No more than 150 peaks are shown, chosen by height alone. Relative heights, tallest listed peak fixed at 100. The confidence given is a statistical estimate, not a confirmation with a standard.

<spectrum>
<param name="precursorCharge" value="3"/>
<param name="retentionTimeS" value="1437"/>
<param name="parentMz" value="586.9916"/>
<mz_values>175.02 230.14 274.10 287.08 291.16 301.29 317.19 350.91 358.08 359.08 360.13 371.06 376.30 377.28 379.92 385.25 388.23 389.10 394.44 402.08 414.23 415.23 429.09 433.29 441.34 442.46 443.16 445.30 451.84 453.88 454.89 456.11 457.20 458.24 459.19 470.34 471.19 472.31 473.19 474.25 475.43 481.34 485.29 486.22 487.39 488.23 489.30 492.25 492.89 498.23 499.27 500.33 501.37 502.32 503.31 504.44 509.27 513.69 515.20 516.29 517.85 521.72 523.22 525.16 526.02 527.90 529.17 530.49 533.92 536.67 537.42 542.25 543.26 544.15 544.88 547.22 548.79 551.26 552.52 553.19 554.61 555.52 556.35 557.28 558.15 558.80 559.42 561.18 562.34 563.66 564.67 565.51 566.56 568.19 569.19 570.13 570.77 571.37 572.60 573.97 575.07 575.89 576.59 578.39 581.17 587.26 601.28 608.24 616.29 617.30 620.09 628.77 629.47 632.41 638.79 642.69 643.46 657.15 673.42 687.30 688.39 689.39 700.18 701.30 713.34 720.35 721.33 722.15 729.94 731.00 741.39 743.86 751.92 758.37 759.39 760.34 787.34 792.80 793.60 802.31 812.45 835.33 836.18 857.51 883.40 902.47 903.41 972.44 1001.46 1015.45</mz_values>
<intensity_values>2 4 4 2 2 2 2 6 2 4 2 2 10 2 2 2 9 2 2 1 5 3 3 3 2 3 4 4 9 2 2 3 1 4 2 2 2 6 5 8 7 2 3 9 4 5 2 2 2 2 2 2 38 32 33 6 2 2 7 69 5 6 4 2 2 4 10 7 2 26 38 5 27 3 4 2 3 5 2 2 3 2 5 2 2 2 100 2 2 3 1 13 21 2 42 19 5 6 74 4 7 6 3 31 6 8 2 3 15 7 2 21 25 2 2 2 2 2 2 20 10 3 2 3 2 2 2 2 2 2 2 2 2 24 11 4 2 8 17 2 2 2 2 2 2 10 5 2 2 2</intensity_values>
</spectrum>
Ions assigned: y2 at 274.10, y3 at 388.23, y4 at 503.31, y5 at 616.29, y6 at 687.30, y7 at 758.37, b1 at 301.29, b2 at 414.23, b4 at 629.47, b7 at 902.47, b7²⁺ at 451.84, b8 at 1001.46, b9²⁺ at 536.67, b10²⁺ at 572.60, b11²⁺ at 628.77, y4-H2O at 485.29, y4-NH3 at 486.22, b3 or b8²⁺ at 501.37, y3 13C at 389.10, y4-NH3 13C at 487.39, y4 13C at 504.44, y5 13C at 617.30, y6 13C at 688.39, y7 13C at 759.39, b7 13C at 903.41
Assignment: (tmt)-AISQASDVAALDNVR (99%)
Chemical formula: C71[13C]4H128N21[15N]O26 | Theoretical neutral mass: 1757.9475 Da | Precursor mass error: +3.1 ppm | Intensity explained: 33% | Cleavages seen: 10 of 14 | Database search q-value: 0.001 | Source protein: Phenylalanine--tRNA ligase alpha subunit (pheS, P67037) | Residues: 14-28 | Observed mass: 1757.953 Da | Order taken from the database: S3-Q4, A5-D7, V14-R15

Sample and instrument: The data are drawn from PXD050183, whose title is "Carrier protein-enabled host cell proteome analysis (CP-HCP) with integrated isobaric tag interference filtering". This sample is of Escherichia coli origin. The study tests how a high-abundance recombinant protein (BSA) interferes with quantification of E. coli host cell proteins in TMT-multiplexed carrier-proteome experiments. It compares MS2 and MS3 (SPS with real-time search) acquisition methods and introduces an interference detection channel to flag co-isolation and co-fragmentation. DH5-alpha E. coli grown in LB, lysed, trypsin-digested, TMT-labelled and multiplexed with varying carrier proteome and BSA; analysed on Orbitrap Fusion by data-dependent MS2 or SPS-MS3 with real-time search. Sample details: strain: DH5-alpha; material: cell lysate digest; medium: LB broth. The peptides result from digestion with trypsin. Instrument = Orbitrap Fusion; fragmentation = CID. Fragment m/z values are accurate only to about 0.5.